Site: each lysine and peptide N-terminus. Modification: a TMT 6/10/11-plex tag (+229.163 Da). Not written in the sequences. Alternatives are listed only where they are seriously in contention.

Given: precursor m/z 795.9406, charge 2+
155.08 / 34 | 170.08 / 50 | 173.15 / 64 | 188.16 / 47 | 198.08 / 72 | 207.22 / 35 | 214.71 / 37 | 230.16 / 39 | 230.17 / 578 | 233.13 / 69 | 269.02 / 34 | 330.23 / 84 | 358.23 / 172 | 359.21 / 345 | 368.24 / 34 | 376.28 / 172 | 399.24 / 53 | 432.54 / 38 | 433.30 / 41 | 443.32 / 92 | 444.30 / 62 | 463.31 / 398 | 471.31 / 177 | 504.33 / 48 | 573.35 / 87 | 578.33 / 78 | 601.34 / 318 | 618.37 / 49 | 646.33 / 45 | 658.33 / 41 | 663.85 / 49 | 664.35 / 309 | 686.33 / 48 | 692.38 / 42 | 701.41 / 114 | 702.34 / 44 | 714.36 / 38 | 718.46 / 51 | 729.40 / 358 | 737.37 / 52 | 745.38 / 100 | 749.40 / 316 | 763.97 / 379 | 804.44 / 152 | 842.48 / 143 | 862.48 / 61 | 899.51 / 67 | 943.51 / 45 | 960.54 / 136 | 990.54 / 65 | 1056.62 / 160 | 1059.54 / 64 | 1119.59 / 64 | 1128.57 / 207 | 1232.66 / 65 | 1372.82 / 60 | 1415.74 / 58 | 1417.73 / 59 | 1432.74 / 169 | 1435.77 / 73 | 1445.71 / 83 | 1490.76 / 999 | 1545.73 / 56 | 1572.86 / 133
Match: ELEQIGNDSK
Probability: 0.99
Elemental formula: C62[13C]8H117N15[15N]2O24
Monoisotopic mass: 1589.8666 Da
Share of listed intensity explained: 43%
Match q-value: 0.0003
Protein's organism: Canis lupus
Neutral mass: 1589.867 Da
Residues whose order the peaks leave open: none
Ion assignments: {"230.17": "whole tag", "359.21": "b1+", "376.28": "y1+", "444.30": "a2+", "463.31": "y2+", "573.35": "a3+", "578.33": "y3+", "601.34": "b3+", "692.38": "y4+", "701.41": "a4+", "729.40": "b4+", "749.40": "y5+", "842.48": "b5+", "862.48": "y6+", "899.51": "b6+", "990.54": "y7+", "1119.59": "y8+", "1128.57": "b8+", "1232.66": "y9+"}

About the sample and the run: The sample originates from Canis lupus familiaris. Sample details: strain: MDCK-II. Enzyme: trypsin. The mass spectrometer was Orbitrap Fusion Lumos.